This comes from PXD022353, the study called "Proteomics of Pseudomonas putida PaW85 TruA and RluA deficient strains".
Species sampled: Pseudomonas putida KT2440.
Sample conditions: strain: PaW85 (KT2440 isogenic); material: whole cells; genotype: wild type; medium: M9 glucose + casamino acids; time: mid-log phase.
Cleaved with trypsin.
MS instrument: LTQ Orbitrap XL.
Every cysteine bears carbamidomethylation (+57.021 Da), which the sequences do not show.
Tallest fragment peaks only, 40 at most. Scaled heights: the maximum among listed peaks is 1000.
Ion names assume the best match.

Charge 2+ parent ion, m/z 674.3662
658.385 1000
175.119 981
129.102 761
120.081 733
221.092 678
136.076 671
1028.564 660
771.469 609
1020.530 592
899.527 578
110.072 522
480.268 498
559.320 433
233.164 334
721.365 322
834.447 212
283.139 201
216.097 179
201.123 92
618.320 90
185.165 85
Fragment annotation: 175.119 [y1 +R], 559.320 [y5], 658.385 [y6 +V], 771.469 [y7 +L], 899.527 [y8 +Q], 1028.564 [y9 +E], 221.092 [b2 +YG], 136.076 [imm Y]
Peptide call: YGVEQLVELAAR
Estimated probability: 0.99
Could also be: none close
PTMs: none; Calculated mass: 1346.7194 Da; Explained intensity: 55%; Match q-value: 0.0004; From protein: Cobaltochelatase subunit CobN (cobN, Q88H58); Position in protein: 95-106; Species: Pseudomonas putida; Observed mass: 1346.718 Da